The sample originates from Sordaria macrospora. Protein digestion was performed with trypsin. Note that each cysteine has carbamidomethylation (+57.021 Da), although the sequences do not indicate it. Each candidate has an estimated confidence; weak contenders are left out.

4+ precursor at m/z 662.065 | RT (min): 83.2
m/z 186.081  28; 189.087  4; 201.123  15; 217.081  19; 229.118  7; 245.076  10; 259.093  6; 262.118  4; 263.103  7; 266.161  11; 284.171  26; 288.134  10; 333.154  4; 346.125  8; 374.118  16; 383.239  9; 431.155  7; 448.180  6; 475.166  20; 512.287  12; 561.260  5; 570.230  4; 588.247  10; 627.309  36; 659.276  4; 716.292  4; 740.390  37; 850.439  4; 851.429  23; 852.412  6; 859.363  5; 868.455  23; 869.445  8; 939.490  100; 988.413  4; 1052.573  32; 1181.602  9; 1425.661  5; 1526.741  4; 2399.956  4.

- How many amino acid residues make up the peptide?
  23 residues in total.

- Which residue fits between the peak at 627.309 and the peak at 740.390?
  Difference 113.081, in line with leucine or isoleucine (L/I) (residue mass 113.084).

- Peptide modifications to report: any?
  The answer is no.

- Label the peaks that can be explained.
  int TD-CO	189.087
int SL	201.123
int TD	217.081
int DL	229.118
int DE	245.076
int EE	259.093
int NF	262.118
int FD	263.103
y(2)-H2O	266.161
y(2)	284.171
b(3)	333.154
int TDE	346.125
int DEE	374.118
y(3)	383.239
b(4)-NH3	431.155
b(4)	448.180
int TDEE	475.166
y(4)	512.287
b(5)	561.260
y(5)	627.309
b(6)-NH3	659.276
b(7)-NH3	716.292
y(6)	740.390
y(7)-H2O	850.439
y(7)-NH3	851.429
y(7)	868.455
y(8)	939.490
b(9)-H2O	988.413
y(9)	1052.573
y(10)	1181.602
y(12)	1425.661
y(13)	1526.741

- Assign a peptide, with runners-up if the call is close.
  ANFDLDGWSLTDEEIAQIDEVHK
Reliability: 99%

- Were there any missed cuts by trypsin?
  It has none.

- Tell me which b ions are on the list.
  b3, b4 and b5.

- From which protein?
  NADP-dependent oxidoreductase domain-containing protein (SMACR_01090, A0A8S8ZGU4), residues 280 to 302.

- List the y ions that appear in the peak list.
  y2, y3, y4, y5, y6, y7, y8, y9, y10, y12 and y13.